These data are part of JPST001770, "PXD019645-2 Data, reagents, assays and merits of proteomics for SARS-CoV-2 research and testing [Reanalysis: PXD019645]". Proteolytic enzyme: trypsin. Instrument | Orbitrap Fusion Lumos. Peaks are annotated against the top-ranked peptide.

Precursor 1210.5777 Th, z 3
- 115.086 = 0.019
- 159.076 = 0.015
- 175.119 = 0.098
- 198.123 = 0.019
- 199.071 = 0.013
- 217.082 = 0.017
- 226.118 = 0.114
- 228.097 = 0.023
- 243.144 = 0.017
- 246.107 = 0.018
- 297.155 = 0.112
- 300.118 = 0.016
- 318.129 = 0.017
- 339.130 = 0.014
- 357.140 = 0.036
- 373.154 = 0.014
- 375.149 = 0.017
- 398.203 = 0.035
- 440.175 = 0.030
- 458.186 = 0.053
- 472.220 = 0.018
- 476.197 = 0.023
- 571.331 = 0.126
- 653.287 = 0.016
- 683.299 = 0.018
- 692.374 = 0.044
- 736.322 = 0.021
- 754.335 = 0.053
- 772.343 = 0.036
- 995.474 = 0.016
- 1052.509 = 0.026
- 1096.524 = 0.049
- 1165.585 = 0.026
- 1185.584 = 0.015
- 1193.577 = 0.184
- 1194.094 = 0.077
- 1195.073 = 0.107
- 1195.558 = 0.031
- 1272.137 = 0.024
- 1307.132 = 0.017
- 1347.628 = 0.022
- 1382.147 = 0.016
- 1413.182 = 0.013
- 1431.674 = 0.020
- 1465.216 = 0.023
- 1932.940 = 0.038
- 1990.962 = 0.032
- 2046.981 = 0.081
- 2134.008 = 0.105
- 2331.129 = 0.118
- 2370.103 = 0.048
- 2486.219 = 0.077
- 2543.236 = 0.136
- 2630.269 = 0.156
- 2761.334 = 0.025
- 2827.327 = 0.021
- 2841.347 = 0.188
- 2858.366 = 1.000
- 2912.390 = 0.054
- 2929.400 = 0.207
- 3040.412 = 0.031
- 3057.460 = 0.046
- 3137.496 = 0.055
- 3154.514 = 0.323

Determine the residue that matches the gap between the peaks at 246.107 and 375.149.
Spacing 129.042 -> glutamate (E), residue mass 129.043.

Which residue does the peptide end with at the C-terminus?
Residue: arginine (R).

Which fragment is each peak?
2858.366 (y30); 3154.514 (y33); 2929.400 (y31); 2841.347 (y30-NH3); 2630.269 (y28); 2543.236 (y27); 571.331 (y5); 226.118 (PQ internal); 297.155 (PQA internal); 2134.008 (y22); 175.119 (y1); 2046.981 (y21); 2486.219 (y26); 3137.496 (y33-NH3); 754.335 (b8-H2O); 458.186 (b5-H2O); 2370.103 (y25-NH3); 3057.460 (y32); 1932.940 (y19); 772.343 (b8); 357.140 (b4-H2O); 398.203 (TPQA internal); 3040.412 (y32-NH3); 2761.334 (y29); 1272.137 (y27(2+)); 476.197 (b5); 1465.216 (y31(2+)); 228.097 (b3-H2O); 198.123 (PQ-CO internal); 472.220 (PMSGV internal); 683.299 (b7-H2O); 246.107 (b3); 375.149 (b4); 243.144 (NK internal); 1307.132 (y28-NH3(2+)); 217.082 (SE internal); 318.129 (SET internal); 300.118 (SET-H2O internal); 995.474 (y20(2+)); 159.076 (b2); 373.154 (PMSG internal); 199.071 (SE-H2O internal)

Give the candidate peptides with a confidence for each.
1. TGSETPQAPMSGVGPVSGGPGGFGRGSQGANFEGPNKR | almost certain

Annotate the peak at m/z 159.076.
The ion b2 accounts for m/z 159.076: the first 2 residues (TG), charge 1+.

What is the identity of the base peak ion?
At m/z 2858.366: y30, corresponding to the last 30 residues (PMSGVGPVSGGPGGFGRGSQGANFEGPNKR), charge 1+.

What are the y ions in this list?
y1, y5, y19, y20, y21, y22, y26, y27, y28, y29, y30, y31, y32 and y33.

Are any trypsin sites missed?
2 altogether: after R25 and K37.